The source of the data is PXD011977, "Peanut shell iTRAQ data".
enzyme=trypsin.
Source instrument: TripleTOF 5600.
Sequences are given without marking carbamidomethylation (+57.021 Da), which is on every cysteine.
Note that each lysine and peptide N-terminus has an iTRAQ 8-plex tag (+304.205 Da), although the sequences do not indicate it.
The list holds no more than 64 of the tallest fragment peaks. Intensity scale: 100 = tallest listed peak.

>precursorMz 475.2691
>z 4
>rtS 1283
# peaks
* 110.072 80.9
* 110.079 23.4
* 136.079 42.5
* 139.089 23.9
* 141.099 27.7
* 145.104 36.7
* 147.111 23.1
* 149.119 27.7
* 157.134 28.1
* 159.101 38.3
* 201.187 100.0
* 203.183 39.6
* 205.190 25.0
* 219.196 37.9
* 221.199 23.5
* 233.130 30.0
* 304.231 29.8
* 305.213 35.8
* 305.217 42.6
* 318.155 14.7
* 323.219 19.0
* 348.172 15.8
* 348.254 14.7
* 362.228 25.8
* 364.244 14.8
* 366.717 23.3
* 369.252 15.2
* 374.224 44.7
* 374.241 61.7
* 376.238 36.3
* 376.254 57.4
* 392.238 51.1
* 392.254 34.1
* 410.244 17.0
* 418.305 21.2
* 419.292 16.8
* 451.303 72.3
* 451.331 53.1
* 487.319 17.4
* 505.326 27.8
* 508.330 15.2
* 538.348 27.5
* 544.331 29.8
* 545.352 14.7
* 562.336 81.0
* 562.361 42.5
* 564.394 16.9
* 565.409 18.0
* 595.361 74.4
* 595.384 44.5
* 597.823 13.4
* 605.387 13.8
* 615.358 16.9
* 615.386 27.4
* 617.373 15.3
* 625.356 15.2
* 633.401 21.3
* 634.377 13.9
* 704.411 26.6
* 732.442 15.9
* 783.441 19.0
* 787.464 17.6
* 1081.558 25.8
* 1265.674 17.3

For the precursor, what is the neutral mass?
1897.047 Da = 4 × (m/z − 1.00728).

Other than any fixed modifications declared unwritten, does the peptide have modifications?
No, nothing to report.

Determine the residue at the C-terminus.
K (lysine).

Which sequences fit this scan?
SIGAALDFSHGSK (99%)

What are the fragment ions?
ion	m/z
immonium H	110.072
cleaved tag	305.213
a1	364.244
y4^2+	366.717
b1	392.238
b2-H2O	487.319
b2	505.326
y2	538.348
b3-H2O	544.331
b3	562.361
y3	595.361
y8^2+	597.823
b4-H2O	615.386
b5	704.411
y4	732.442
y7	1081.558
y9	1265.674

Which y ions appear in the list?
y2, y3, y4, y7, y8 and y9.